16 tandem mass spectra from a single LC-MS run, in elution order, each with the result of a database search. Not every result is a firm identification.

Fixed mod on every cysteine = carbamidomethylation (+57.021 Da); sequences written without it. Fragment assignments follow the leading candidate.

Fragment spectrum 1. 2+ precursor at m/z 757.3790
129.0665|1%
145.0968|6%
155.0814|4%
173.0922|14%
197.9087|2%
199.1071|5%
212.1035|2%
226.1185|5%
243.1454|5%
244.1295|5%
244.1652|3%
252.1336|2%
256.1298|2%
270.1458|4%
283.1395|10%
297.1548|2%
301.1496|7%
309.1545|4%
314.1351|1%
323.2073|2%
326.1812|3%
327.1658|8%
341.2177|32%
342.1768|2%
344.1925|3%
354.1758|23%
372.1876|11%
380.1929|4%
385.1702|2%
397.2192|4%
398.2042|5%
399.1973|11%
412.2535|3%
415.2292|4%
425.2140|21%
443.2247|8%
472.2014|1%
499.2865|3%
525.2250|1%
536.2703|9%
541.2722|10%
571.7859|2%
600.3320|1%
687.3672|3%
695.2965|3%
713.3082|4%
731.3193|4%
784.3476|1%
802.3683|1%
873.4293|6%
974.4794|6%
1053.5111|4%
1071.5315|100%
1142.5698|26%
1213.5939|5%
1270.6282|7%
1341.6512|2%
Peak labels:
- y2, 244.1652
- y3, 341.2177
- y4, 412.2535
- y5, 499.2865
- y6, 600.3320
- y7, 687.3672
- y9, 873.4293
- y10, 974.4794
- y11, 1071.5315
- y11^2+, 536.2703
- y12, 1142.5698
- y12^2+, 571.7859
- y13, 1213.5939
- y14, 1270.6282
- y15, 1341.6512
- b2, 173.0922
- b3, 244.1295
- b4, 301.1496
- b5, 372.1876
- b6, 443.2247
- y3-H2O, 323.2073
- y11-H2O, 1053.5111
- b2-H2O, 155.0814
- b3-H2O, 226.1185
- b4-H2O, 283.1395
- b5-H2O, 354.1758
- b6-H2O, 425.2140
- a2, 145.0968
- a5, 344.1925
- a6, 415.2292
- internal AG, 129.0665
- internal PT, 199.1071
- internal APT-H2O, 252.1336
- internal SAP, 256.1298
- internal APT, 270.1458
- internal GAAP, 297.1548
- internal PTD, 314.1351
- internal APTD, 385.1702
- internal PTDAS, 472.2014
Suggested sequence: TAAGAAPTDASTSAPPK
Reliability: 0.99

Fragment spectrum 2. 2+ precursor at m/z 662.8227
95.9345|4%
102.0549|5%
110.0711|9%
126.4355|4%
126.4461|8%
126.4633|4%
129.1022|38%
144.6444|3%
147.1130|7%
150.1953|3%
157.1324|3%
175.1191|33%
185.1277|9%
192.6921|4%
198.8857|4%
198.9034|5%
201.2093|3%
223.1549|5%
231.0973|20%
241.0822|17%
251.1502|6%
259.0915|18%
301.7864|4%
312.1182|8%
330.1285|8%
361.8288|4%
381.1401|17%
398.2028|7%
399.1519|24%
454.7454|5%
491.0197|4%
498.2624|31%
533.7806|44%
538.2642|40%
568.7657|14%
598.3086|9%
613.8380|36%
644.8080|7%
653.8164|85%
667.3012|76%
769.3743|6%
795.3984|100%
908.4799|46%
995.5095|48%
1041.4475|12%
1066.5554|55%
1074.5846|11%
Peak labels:
- y1, 175.1191
- y4, 538.2642
- y5, 667.3012
- y6, 795.3984
- y6^2+, 398.2028
- y7, 908.4799
- y7^2+, 454.7454
- y8, 995.5095
- y8^2+, 498.2624
- y9, 1066.5554
- y9^2+, 533.7806
- y10^2+, 598.3086
- b2, 259.0915
- b3, 330.1285
- b2-H2O, 241.0822
- b3-H2O, 312.1182
- b4-H2O, 399.1519
- b7-H2O, 769.3743
- a1, 102.0549
- a2, 231.0973
- parent-H2O^2+, 653.8164
Suggested sequence: EEASLKESFER
Reliability: 0.99

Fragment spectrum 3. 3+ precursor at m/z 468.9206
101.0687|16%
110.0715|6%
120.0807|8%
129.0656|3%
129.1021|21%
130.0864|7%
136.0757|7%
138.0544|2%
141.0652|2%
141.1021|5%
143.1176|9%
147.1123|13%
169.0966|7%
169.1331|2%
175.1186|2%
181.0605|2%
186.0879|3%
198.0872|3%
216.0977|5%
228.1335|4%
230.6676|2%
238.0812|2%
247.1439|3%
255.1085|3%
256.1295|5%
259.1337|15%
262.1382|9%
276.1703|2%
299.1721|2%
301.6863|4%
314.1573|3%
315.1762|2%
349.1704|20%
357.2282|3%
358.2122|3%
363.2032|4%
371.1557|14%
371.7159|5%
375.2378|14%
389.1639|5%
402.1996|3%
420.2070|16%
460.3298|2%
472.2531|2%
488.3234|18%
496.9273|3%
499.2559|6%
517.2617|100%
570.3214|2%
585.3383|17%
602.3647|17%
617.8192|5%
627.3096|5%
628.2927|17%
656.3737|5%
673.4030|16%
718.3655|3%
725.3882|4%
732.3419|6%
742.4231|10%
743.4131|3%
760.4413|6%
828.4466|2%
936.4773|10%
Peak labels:
- y1, 147.1123
- y2, 262.1382
- y3, 349.1704
- y4, 420.2070
- y5, 517.2617
- y5^2+, 259.1337
- y7, 732.3419
- y8^2+, 402.1996
- b2, 276.1703
- b3, 375.2378
- b4, 488.3234
- b5, 602.3647
- b5^2+, 301.6863
- b6, 673.4030
- b7, 760.4413
- y1-H2O, 129.1021
- y1-NH3, 130.0864
- y5-H2O, 499.2559
- y6-H2O, 627.3096
- y6-NH3, 628.2927
- y6-H2O^2+, 314.1573
- b3-H2O, 357.2282
- b3-NH3, 358.2122
- b5-NH3, 585.3383
- b6-NH3, 656.3737
- b7-H2O, 742.4231
- b7-NH3, 743.4131
- b7-H2O^2+, 371.7159
- a4, 460.3298
- internal PA-CO, 141.1021
- internal PA, 169.0966
- internal NA, 186.0879
- internal SQ-H2O, 198.0872
- internal SQ, 216.0977
- internal IN, 228.1335
- internal FV, 247.1439
- internal PAS, 256.1295
- internal INA, 299.1721
- internal PASD, 371.1557
- immonium F, 120.0807
Suggested sequence: KFVINASQPASDK
Reliability: 0.99

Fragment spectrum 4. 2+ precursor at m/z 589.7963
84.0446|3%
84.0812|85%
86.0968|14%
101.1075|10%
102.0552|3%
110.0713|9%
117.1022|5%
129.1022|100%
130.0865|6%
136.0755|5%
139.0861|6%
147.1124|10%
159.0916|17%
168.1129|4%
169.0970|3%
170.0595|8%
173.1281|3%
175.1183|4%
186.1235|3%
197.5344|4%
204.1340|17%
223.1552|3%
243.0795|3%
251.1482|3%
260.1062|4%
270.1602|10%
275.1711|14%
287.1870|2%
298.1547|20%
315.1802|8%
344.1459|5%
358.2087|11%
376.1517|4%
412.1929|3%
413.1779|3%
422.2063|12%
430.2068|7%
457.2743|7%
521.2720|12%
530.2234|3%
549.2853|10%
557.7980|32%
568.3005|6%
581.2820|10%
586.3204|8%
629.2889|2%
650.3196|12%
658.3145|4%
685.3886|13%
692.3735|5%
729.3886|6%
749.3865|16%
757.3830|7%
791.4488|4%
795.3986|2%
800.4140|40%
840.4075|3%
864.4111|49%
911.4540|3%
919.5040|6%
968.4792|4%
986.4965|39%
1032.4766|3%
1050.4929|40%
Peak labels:
- y1, 147.1124
- y2, 204.1340
- y3, 275.1711
- y4, 422.2063
- y5, 521.2720
- y6, 650.3196
- y7, 749.3865
- y8, 864.4111
- y9, 1050.4929
- b2, 315.1802
- b3, 430.2068
- b5, 658.3145
- b6, 757.3830
- b9, 1032.4766
- y1-H2O, 129.1022
- y1-NH3, 130.0865
- y2-H2O, 186.1235
- y4-CH4SO, 358.2087
- y5-CH4SO, 457.2743
- y6-CH4SO, 586.3204
- y7-CH4SO, 685.3886
- y8-CH4SO, 800.4140
- y9-CH4SO, 986.4965
- b2-NH3, 298.1547
- b3-H2O, 412.1929
- b3-NH3, 413.1779
- b8-CH4SO, 911.4540
- b9-CH4SO, 968.4792
- a1, 101.1075
- a2, 287.1870
- a6, 729.3886
- parent-CH4SO^2+, 557.7980
- parent-NH3^2+, 581.2820
- internal DVE, 344.1459
- internal EVM(+15.99), 376.1517
- internal WDVE, 530.2234
- immonium E-H2O, 84.0446
- immonium K-NH3, 84.0812
- immonium E, 102.0552
- immonium W, 159.0916
Suggested sequence: KWDVEVM(+15.99)AGK
Reliability: 0.99

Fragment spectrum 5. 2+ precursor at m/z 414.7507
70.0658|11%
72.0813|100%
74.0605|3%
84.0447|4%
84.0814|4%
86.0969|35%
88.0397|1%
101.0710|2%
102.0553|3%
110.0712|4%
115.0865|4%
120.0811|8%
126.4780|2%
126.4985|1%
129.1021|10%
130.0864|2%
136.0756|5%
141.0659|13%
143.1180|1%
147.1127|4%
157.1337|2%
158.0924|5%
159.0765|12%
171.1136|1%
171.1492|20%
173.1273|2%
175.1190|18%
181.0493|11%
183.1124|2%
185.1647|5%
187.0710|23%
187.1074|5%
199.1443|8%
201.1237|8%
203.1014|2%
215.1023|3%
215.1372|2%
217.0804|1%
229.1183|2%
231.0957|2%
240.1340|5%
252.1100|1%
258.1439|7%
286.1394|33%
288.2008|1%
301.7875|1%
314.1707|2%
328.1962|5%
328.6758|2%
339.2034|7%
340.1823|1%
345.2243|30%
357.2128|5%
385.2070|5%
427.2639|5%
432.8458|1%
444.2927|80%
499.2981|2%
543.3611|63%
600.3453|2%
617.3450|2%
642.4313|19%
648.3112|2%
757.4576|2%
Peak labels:
- y1, 175.1190
- y2, 288.2008
- y3, 345.2243
- y4, 444.2927
- y5, 543.3611
- y6, 642.4313
- y7, 757.4576
- b2, 187.0710
- b3, 286.1394
- b4, 385.2070
- y1-NH3, 158.0924
- y3-NH3, 328.1962
- y4-NH3, 427.2639
- a2, 159.0765
- a3, 258.1439
- a4, 357.2128
- internal GL-CO, 143.1180
- internal GL, 171.1136
- internal VV-CO, 171.1492
- internal DV-CO, 187.1074
- internal VV, 199.1443
- internal DV, 215.1023
- internal DVV, 314.1707
- immonium V, 72.0813
- immonium L/I, 86.0969
- immonium D, 88.0397
Suggested sequence: ADVVVGLR
Reliability: 0.50
Other contenders: ADVVVGIR (prob. 0.50)
These differ only by I and L, which have the same mass.

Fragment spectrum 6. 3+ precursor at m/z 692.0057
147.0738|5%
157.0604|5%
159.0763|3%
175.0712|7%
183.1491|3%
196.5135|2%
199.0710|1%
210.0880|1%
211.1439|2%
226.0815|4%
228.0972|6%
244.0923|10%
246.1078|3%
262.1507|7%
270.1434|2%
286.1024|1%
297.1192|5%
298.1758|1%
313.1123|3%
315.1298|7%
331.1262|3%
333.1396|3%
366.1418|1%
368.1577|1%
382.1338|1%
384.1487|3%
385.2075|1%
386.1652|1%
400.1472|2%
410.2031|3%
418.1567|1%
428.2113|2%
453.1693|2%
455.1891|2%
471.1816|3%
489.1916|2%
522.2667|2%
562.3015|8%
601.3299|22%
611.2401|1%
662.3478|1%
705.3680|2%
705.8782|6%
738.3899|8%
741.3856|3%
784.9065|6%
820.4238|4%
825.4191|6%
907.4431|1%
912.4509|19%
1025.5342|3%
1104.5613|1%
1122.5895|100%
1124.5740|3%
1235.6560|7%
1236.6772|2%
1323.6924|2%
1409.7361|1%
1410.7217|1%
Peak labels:
- y2, 262.1507
- y5, 601.3299
- y6, 738.3899
- y7, 825.4191
- y8, 912.4509
- y9, 1025.5342
- y10, 1122.5895
- y13, 1409.7361
- y13^2+, 705.3680
- b2, 175.0712
- b2-H2O, 157.0604
- b3-H2O, 244.0923
- b4-H2O, 331.1262
- b5-H2O, 418.1567
- b6-H2O, 489.1916
- a2, 147.0738
- internal SA, 159.0763
- internal LP-CO, 183.1491
- internal LP, 211.1439
- internal SSA-H2O, 228.0972
- internal SSA, 246.1078
- internal SLP, 298.1758
- internal SSSA, 333.1396
- internal SSLP, 385.2075
- internal PISSH, 522.2667
Suggested sequence: SSSSSASASSLPISSHPLESR
Reliability: 0.99

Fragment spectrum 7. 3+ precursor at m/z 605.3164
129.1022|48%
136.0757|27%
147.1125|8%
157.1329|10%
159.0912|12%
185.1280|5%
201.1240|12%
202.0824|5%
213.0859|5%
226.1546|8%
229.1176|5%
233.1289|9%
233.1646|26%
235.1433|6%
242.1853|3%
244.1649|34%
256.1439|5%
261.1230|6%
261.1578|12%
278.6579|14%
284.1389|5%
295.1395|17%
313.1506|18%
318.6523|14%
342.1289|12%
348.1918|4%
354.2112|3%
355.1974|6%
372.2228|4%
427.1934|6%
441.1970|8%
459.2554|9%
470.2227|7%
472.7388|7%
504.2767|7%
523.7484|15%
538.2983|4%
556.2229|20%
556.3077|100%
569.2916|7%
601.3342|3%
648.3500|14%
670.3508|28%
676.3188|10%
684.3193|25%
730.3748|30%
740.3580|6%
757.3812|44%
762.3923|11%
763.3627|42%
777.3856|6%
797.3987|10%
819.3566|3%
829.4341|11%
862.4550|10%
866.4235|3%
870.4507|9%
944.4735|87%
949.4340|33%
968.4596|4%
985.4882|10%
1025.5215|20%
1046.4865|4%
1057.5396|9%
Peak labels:
- y1, 147.1125
- y2, 244.1649
- y3, 372.2228
- y4, 459.2554
- y5, 556.3077
- y5^2+, 278.6579
- y6, 670.3508
- y7, 757.3812
- y9, 985.4882
- y14^2+, 777.3856
- b2, 261.1578
- b5, 601.3342
- b6, 730.3748
- b7, 829.4341
- b8, 944.4735
- b8^2+, 472.7388
- y1-H2O, 129.1022
- y2-H2O, 226.1546
- y3-H2O, 354.2112
- y3-NH3, 355.1974
- y5-H2O, 538.2983
- y7-NH3, 740.3580
- y9-NH3, 968.4596
- b4-NH3^2+, 235.1433
- a2, 233.1646
- internal LS, 201.1240
- internal SN, 202.0824
- internal PD, 213.0859
- internal EV, 229.1176
- internal LK, 242.1853
- internal PSQ-H2O, 295.1395
- internal PSQ, 313.1506
- internal PDE, 342.1289
- internal NPSQ, 427.1934
- internal PDEV, 441.1970
- internal KPDE, 470.2227
- internal PDEVD, 556.2229
Suggested sequence: FLKPDEVDLSNPSQPK
Reliability: 0.99

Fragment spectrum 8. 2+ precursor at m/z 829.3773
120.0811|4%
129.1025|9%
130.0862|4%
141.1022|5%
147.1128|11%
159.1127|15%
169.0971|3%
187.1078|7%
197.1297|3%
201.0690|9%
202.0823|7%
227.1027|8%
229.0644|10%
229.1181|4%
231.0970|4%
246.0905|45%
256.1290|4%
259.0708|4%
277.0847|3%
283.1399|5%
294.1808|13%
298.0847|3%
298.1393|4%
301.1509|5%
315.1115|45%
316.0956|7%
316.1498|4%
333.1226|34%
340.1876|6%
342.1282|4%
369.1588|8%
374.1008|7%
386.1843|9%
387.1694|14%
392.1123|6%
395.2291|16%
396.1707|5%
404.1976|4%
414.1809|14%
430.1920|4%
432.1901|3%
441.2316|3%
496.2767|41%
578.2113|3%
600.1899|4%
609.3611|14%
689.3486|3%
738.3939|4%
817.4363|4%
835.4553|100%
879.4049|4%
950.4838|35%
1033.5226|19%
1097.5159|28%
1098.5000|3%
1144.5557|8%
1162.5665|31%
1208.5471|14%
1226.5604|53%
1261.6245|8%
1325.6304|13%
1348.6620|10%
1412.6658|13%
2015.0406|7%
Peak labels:
- y1, 147.1128
- y2, 294.1808
- y3, 395.2291
- y4, 496.2767
- y5, 609.3611
- y7, 835.4553
- y8, 950.4838
- y9, 1097.5159
- y10, 1226.5604
- y11, 1325.6304
- y12, 1412.6658
- b2, 246.0905
- b3, 333.1226
- b4, 432.1901
- y1-H2O, 129.1025
- y1-NH3, 130.0862
- y9-CH4SO, 1033.5226
- y10-CH4SO, 1162.5665
- y10-H2O, 1208.5471
- y11-CH4SO, 1261.6245
- y12-CH4SO, 1348.6620
- b2-NH3, 229.0644
- b3-H2O, 315.1115
- b3-NH3, 316.0956
- b4-H2O, 414.1809
- a4, 404.1976
- internal SV-CO, 159.1127
- internal SV-H2O, 169.0971
- internal SV, 187.1078
- internal NS, 202.0823
- internal PE, 227.1027
- internal VE, 229.1181
- internal EM(+15.99), 277.0847
- internal NSV-H2O, 283.1399
- internal SVE-H2O, 298.1393
- internal NSV, 301.1509
- internal SVE, 316.1498
- internal PEI, 340.1876
- internal DPE, 342.1282
- internal EM(+15.99)D-H2O, 374.1008
- internal EM(+15.99)D, 392.1123
- internal NSVE, 430.1920
- internal PEIT, 441.2316
- internal PEITTF, 689.3486
- immonium F, 120.0811
Suggested sequence: MNSVEM(+15.99)DPEITTFK
Reliability: 0.99

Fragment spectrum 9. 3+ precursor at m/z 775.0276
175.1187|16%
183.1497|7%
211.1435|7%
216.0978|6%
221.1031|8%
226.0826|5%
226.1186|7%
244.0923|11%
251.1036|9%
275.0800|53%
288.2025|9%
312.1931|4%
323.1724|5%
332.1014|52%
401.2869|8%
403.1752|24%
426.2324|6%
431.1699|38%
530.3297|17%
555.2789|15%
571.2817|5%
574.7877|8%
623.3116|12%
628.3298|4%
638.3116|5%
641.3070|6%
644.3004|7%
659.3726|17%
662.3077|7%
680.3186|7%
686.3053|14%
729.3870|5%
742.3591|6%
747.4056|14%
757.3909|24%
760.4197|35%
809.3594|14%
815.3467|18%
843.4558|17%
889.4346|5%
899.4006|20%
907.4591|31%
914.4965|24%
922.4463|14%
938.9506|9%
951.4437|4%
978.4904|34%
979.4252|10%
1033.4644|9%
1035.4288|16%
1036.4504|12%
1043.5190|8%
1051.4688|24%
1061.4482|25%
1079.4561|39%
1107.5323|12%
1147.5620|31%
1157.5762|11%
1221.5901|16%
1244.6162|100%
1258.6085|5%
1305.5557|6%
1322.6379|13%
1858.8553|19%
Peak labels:
- y5, 680.3186
- y6, 809.3594
- y7, 922.4463
- y9, 1147.5620
- y10, 1244.6162
- b5, 571.2817
- b6, 686.3053
- b7, 815.3467
- b9, 1079.4561
- y5-H2O, 662.3077
- y8-NH3, 1033.4644
- b9-H2O, 1061.4482
Suggested sequence: EGRIDDEYTPPQIEEFQEK
Reliability: 0.90

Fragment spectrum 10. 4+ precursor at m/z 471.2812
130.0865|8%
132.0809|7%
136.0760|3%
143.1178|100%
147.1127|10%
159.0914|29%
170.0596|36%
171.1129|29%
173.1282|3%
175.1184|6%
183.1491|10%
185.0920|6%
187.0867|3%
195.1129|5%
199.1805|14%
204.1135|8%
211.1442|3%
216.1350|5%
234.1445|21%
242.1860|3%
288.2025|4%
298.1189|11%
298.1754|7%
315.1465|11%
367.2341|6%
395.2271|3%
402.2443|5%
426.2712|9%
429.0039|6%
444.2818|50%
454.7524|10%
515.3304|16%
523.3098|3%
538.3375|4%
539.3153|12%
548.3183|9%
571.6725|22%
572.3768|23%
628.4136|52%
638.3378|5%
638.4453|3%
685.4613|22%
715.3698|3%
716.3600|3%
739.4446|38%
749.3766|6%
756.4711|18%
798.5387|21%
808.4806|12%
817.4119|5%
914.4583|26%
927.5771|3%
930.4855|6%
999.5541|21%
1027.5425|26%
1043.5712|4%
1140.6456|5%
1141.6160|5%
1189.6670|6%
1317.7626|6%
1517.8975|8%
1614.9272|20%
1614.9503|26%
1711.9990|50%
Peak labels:
- y1, 147.1127
- y2, 234.1445
- y4, 444.2818
- y5, 572.3768
- y6, 685.4613
- y7, 798.5387
- y13, 1517.8975
- y14, 1614.9503
- y15, 1711.9990
- b2, 171.1129
- y1-NH3, 130.0865
- y2-H2O, 216.1350
- y4-H2O, 426.2712
- a2, 143.1178
- internal PI-CO, 183.1491
- internal PS, 185.0920
- internal PP, 195.1129
- internal PI, 211.1442
- internal IK, 242.1860
- internal PSI, 298.1754
- internal PPSI, 395.2271
Suggested sequence: AVPPSIKDFEIIKPISK
Reliability: 0.99
Likely also present: WQIINLR, charge 2, m/z 471.78; its peaks: y1 175.1184, y2 288.2025, b2 315.1465, y3 402.2443, y4 515.3304, y5 628.4136, y6 756.4711

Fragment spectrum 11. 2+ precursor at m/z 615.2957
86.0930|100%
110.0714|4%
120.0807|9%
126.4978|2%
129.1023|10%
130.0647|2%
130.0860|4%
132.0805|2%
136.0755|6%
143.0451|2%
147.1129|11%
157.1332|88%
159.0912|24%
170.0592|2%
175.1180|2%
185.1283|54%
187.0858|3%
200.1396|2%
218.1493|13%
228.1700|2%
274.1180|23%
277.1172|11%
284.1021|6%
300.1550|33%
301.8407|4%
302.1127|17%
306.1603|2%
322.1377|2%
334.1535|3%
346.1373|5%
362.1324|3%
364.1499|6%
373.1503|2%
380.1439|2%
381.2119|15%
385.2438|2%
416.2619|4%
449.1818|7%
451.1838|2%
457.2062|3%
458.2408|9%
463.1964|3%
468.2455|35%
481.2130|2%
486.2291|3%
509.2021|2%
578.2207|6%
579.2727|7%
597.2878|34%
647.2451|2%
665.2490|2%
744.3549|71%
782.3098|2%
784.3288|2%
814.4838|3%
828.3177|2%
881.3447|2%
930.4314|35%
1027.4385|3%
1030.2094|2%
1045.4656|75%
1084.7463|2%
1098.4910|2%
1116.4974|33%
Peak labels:
- y1, 147.1129
- y2, 218.1493
- y3, 381.2119
- y4, 468.2455
- y5, 597.2878
- y6, 744.3549
- y7, 930.4314
- y8, 1045.4656
- y9, 1116.4974
- b2, 185.1283
- b3, 300.1550
- b4, 486.2291
- y1-H2O, 129.1023
- y1-NH3, 130.0860
- y2-H2O, 200.1396
- y5-H2O, 579.2727
- y7-NH3^2+, 457.2062
- y8-H2O, 1027.4385
- y9-H2O, 1098.4910
- a2, 157.1332
- a4, 458.2408
- internal DW-CO, 274.1180
- internal FE, 277.1172
- internal DW, 302.1127
- internal WF-CO, 306.1603
- internal SYA, 322.1377
- internal WF, 334.1535
- internal FES-H2O, 346.1373
- internal ESY-H2O, 362.1324
- internal FES, 364.1499
- internal ADW, 373.1503
- internal ESY, 380.1439
- internal DWF, 449.1818
- internal ESYA, 451.1838
- internal WFE, 463.1964
- internal DWFE, 578.2207
- immonium F, 120.0807
- immonium Y, 136.0755
- immonium W, 159.0912
Suggested sequence: LADWFESYAK
Reliability: 0.99

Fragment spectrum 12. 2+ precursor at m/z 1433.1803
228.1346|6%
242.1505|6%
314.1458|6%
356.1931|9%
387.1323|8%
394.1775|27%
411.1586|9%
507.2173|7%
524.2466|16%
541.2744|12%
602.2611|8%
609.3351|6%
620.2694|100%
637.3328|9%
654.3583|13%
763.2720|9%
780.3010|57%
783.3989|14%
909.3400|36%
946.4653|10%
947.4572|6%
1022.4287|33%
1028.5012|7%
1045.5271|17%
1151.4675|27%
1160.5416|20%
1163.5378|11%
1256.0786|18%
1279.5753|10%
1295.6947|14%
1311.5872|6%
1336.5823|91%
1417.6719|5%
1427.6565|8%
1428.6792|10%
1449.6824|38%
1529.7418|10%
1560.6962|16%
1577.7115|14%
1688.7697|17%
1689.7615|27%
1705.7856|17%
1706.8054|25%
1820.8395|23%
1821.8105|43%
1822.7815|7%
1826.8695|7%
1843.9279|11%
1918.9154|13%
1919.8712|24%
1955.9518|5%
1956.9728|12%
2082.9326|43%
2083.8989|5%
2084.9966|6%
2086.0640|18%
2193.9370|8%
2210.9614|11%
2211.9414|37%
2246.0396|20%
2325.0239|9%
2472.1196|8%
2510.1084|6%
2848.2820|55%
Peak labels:
- y3, 394.1775
- y5, 620.2694
- y6, 780.3010
- y7, 909.3400
- y8, 1022.4287
- y9, 1151.4675
- y10, 1279.5753
- y11, 1336.5823
- y12, 1449.6824
- y13, 1577.7115
- y14, 1705.7856
- y15, 1820.8395
- y16, 1919.8712
- y17, 2082.9326
- y21, 2510.1084
- b3, 228.1346
- b4, 356.1931
- b6, 541.2744
- b7, 654.3583
- b8, 783.3989
- b9, 946.4653
- b10, 1045.5271
- b11, 1160.5416
- b14, 1529.7418
- b17, 1843.9279
- b18, 1956.9728
- b19, 2086.0640
- b20, 2246.0396
- y5-H2O, 602.2611
- y6-NH3, 763.2720
- y13-NH3, 1560.6962
- y14-NH3, 1688.7697
- y18-H2O, 2193.9370
- b6-NH3, 524.2466
- b7-NH3, 637.3328
- b10-NH3, 1028.5012
- b17-NH3, 1826.8695
- b21-NH3^2+, 1163.5378
- internal LQ, 242.1505
- internal QGQ, 314.1458
- internal ECP, 387.1323
- y14-NH3 13C, 1689.7615
Suggested sequence: GGLQGQIEYVDQQIGKEIECPECSK
Reliability: 0.99

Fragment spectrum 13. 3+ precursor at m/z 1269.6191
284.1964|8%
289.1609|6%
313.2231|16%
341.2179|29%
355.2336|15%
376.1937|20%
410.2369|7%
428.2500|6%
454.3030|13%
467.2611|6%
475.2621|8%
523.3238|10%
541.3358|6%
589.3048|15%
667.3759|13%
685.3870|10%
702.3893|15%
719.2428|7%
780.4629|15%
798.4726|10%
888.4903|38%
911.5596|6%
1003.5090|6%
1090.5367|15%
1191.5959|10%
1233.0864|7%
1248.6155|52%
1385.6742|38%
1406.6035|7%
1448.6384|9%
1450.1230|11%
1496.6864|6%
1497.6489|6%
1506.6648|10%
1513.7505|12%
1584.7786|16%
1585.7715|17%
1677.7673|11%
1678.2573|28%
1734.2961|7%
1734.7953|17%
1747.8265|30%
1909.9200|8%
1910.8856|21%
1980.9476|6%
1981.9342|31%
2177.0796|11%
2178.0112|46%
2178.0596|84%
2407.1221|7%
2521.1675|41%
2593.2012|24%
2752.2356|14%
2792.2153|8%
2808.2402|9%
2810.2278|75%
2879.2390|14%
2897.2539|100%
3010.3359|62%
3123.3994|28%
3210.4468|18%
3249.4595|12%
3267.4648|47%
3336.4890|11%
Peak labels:
- y3, 289.1609
- y4, 376.1937
- y5, 475.2621
- y6, 589.3048
- y7, 702.3893
- y9, 888.4903
- y10, 1003.5090
- y11, 1090.5367
- y12, 1191.5959
- y13, 1248.6155
- y14, 1385.6742
- y16, 1584.7786
- y17, 1747.8265
- y18, 1910.8856
- y19, 1981.9342
- y21, 2178.0596
- y23, 2407.1221
- y25, 2521.1675
- y27, 2752.2356
- y29^2+, 1448.6384
- b4, 341.2179
- b5, 454.3030
- b6, 541.3358
- b8, 685.3870
- b9, 798.4726
- b10, 911.5596
- y28-NH3, 2792.2153
- y29-NH3, 2879.2390
- y33-NH3, 3249.4595
- y34-NH3, 3336.4890
- b6-H2O, 523.3238
- b8-H2O, 667.3759
- b9-H2O, 780.4629
- a4, 313.2231
- internal AVL, 284.1964
- y16 13C, 1585.7715
Suggested sequence: AVAVLSGSLLSGCAGGNDPVAYYAQHGTSDSVLNVSGGR
Reliability: 0.99

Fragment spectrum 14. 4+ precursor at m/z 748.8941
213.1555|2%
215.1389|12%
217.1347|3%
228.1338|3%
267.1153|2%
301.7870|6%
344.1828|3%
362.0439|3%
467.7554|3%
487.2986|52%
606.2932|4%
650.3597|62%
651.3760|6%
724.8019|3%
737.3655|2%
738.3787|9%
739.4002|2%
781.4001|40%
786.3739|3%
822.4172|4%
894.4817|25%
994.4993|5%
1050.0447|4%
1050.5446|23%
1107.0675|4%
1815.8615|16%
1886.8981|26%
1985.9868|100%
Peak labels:
- y5, 487.2986
- y6, 650.3597
- y7, 781.4001
- y8, 894.4817
- b2, 215.1389
- b3, 344.1828
- b14^2+, 737.3655
- b17, 1815.8615
- b18, 1886.8981
- b19, 1985.9868
- b20^2+, 1050.0447
Suggested sequence: TLEAPDKGTAFADRVNEAVIIMYGALAR
Reliability: 0.90

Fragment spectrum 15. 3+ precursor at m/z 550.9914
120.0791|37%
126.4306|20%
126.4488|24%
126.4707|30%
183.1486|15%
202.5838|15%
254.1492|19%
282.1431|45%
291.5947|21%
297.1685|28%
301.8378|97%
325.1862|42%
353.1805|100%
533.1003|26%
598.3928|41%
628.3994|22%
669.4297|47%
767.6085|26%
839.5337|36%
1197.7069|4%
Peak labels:
- y5, 598.3928
- y6, 669.4297
- y8, 839.5337
- b3, 282.1431
- b4, 353.1805
- a3, 254.1492
- a4, 325.1862
- immonium F, 120.0791
Suggested sequence: (-17.03)-QGIALAFQGIAPLLQK
Reliability: 0.90

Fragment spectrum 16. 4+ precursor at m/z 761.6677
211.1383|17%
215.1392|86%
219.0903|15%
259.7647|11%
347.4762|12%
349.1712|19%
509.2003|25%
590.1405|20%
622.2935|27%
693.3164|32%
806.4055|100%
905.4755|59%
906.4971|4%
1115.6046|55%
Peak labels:
- y3, 349.1712
- y4, 509.2003
- y5, 622.2935
- y6, 693.3164
- y7, 806.4055
- y8, 905.4755
- y10, 1115.6046
- b2, 215.1392
Suggested sequence: TILPEELVQAFKPDYIAPLVLALCSDK
Reliability: 0.90

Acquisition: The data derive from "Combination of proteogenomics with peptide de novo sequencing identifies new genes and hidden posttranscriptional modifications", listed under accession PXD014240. Sampled organism(s): Sordaria macrospora. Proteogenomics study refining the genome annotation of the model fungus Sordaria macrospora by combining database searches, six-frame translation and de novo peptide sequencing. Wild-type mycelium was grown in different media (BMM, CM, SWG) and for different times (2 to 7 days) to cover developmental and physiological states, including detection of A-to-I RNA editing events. The sample: strain: R19027 (wild type); genotype: wild type; genome: PRJNA391581; material: mycelium; time: 7 days; medium: BMM liquid medium; method: trypsin digestion, pH 8. Protease: trypsin.